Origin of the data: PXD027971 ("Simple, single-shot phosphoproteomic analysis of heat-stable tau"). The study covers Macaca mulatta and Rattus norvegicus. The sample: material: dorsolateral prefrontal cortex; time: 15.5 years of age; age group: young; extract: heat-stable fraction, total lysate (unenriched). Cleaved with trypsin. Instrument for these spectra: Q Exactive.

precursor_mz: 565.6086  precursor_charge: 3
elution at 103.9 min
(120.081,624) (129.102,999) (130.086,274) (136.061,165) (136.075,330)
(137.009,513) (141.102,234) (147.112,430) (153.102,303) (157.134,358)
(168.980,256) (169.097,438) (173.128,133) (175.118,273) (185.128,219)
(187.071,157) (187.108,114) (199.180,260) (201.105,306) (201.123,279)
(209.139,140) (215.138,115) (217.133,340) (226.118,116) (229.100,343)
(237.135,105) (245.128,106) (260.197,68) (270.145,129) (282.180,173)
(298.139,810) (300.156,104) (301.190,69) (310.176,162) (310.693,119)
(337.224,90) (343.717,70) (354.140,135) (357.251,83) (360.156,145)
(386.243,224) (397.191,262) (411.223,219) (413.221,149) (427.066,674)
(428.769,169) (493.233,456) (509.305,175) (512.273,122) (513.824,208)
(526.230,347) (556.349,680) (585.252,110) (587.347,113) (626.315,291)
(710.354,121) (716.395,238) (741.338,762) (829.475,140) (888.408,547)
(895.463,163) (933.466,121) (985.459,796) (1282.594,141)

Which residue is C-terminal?
K = lysine.

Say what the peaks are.
129.102  y1-H2O
298.139  internal PAE
985.459  y8
741.338  y6
120.081  imm. F
888.408  y7
493.233  y8++
147.112  y1
157.134  a2
526.230  internal PMPAE
136.075  imm. Y
626.315  y5
130.086  y1-NH3
397.191  internal APMP
411.223  y3
185.128  b2
282.180  b3
310.176  y2
413.221  b4
360.156  internal PFD
1282.594  y11
512.273  y4
710.354  b7

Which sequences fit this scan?
LAPMPAEPFDNTTYK
Conf.: confident, 99%

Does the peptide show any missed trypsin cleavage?
Zero missed sites.